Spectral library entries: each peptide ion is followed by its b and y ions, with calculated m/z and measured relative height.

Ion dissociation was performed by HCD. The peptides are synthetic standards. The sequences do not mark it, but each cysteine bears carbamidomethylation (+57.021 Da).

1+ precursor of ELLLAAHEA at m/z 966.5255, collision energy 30
243.134 24 b2
356.156 100 y3
356.218 31 b3
427.194 31 y4
469.302 12 b4
498.231 26 y5
540.339 14 b5
748.435 28 b7
877.478 29 b8

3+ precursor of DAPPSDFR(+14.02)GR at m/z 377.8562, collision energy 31
175.119 1 y1
187.071 5 b2
232.140 1 y2
275.166 50 y4 2+
332.680 3 y5 2+
376.196 7 y6 2+
424.722 100 y7 2+
473.249 32 y8 2+
549.326 3 y4
751.385 2 y6
848.437 3 y7

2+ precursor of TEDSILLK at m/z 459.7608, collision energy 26
147.113 8 y1
231.098 34 b2
260.197 12 y2
346.124 4 b3
373.281 10 y3
433.157 1 b4
486.365 3 y4
546.241 1 b5
573.397 13 y5
659.325 1 b6
688.424 100 y6
817.467 25 y7

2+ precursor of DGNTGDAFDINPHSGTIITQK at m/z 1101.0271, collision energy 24
275.171 12 y2
376.219 52 y3
388.146 7 b4
489.303 25 y4
560.195 16 b6
602.387 7 y5
631.232 7 b7
760.456 13 y7
778.300 10 b8
821.433 37 y15 2+
847.488 29 y8
893.327 36 b9
907.458 25 y17 2+
957.981 21 y18 2+
984.547 16 y9
1006.411 18 b10
1027.974 6 b20 2+
1043.514 60 y20 2+
1081.600 100 y10
1120.454 26 b11
1195.643 58 y11
1308.727 38 y12
1354.566 17 b13
1423.754 38 y13
1441.598 7 b14
1570.822 17 y14
1712.751 6 b17
1825.835 14 b18

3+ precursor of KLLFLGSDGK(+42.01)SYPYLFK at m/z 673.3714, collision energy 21
147.113 8 y1
242.186 3 b2
294.181 11 y2
334.194 11 y5 2+
355.270 5 b3
407.265 4 y3
415.726 12 y6 2+
459.242 2 y7 2+
466.266 1 b9 2+
502.339 9 b4
544.295 9 y8 2+
551.319 18 b10 2+
570.329 2 y4
572.805 6 y9 2+
594.835 15 b11 2+
615.423 13 b5
667.381 100 y5
672.444 2 b6
676.366 5 b12 2+
702.346 13 y12 2+
724.893 3 b13 2+
758.888 5 y13 2+
806.424 3 b14 2+
830.445 27 y6
832.422 7 y14 2+
862.967 4 b15 2+
874.503 8 b8
888.964 1 y15 2+
917.477 71 y7
931.525 5 b9
936.501 4 b16 2+
1087.582 1 y8
1101.630 11 b10
1188.662 7 b11
1351.726 5 b12

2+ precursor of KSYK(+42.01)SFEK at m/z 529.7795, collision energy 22
147.113 18 y1
216.134 8 b2
276.155 5 y2
423.224 3 y3
465.732 3 y7 2+
510.256 11 y4
549.303 8 b4
636.335 2 b5
680.361 8 y5
783.404 5 b6
843.425 20 y6
912.446 25 b7
930.457 100 y7

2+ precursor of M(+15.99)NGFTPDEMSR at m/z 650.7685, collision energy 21
175.119 2 y1
262.086 31 b2
262.151 4 y2
319.107 14 b3
367.661 3 y6 2+
393.191 5 y3
466.175 26 b4
522.234 4 y4
567.223 27 b5
637.261 3 y5
734.314 100 y6
835.361 61 y7
982.430 17 y8
1039.451 31 y9
1153.494 3 y10

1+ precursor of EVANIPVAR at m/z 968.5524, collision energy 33
175.119 91 y1
246.156 14 y2
300.155 11 b3
414.198 100 b4
442.277 74 y4
527.282 60 b5
555.361 20 y5
669.404 17 y6
839.510 60 y8

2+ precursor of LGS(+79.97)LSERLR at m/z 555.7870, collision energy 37
171.113 16 b2
175.119 100 y1
287.177 7 y4 2+
288.203 28 y2
330.693 33 y5 2+
387.235 59 y6 2+
444.304 23 y3
573.347 6 y4
660.379 31 y5
773.463 11 y6

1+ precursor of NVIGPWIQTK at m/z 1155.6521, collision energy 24
376.219 10 y3
489.303 14 y4
667.356 10 b6
772.435 34 y6
780.440 36 b7
829.457 100 y7
908.499 26 b8
942.541 46 y8
1009.547 21 b9
1041.609 6 y9

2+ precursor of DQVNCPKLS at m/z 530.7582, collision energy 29
106.050 6 y1
219.134 11 y2
244.093 100 b2
343.161 15 b3
347.229 4 y3
409.215 2 y7 2+
421.695 2 b7 2+
444.282 35 y4
457.204 4 b4
478.237 3 b8 2+
604.312 15 y5
617.235 8 b5
718.355 49 y6
817.424 50 y7
842.383 2 b7
955.467 4 b8

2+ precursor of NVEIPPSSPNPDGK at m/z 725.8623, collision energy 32
204.134 3 y2
214.119 41 b2
343.161 50 b3
416.214 4 y4
449.717 2 y9 2+
456.245 4 b4
498.243 18 y10 2+
627.310 8 y6
714.342 3 y7
801.374 3 y8
898.427 10 y9
995.479 100 y10
1108.563 6 y11
1237.606 3 y12

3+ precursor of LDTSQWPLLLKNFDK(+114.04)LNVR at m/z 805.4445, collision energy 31
175.119 5 y1
229.118 21 b2
330.166 8 b3
388.230 4 y3
417.198 3 b4
501.314 3 y4
545.257 6 b5
624.346 6 y9 2+
680.888 8 y10 2+
731.336 7 b6
737.430 4 y11 2+
743.452 13 y5
793.972 5 y12 2+
842.499 100 y13 2+
858.479 5 y6
935.539 53 y14 2+
999.568 7 y15 2+
1005.548 8 y7
1043.084 20 y16 2+
1093.608 17 y17 2+
1119.591 16 y8
1151.121 8 y18 2+
1247.686 11 y9
1360.770 5 y10